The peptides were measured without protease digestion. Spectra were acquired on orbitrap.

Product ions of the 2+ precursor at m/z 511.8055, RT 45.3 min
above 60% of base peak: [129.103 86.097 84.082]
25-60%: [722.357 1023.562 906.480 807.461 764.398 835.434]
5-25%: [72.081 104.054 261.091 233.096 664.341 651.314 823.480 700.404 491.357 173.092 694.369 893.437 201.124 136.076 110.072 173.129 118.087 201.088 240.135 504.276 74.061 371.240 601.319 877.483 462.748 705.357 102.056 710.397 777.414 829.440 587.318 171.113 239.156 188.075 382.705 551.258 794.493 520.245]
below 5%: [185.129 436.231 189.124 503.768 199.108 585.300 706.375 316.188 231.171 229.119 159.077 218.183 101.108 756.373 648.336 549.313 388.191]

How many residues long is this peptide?
Number of residues: 9.

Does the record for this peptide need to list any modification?
No modifications to list.

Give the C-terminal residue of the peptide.
Residue: valine (V).

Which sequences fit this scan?
VEHANIIKV
Posterior probability: 95%

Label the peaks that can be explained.
118.09 (y1) | 794.49 (y7) | 229.12 (b2) | 551.26 (b5) | 664.34 (b6) | 777.41 (b7) | 201.12 (a2) | 72.08 (imm V) | 84.08 (imm K-NH3) | 86.10 (imm L/I) | 101.11 (imm K) | 102.06 (imm E) | 110.07 (imm H)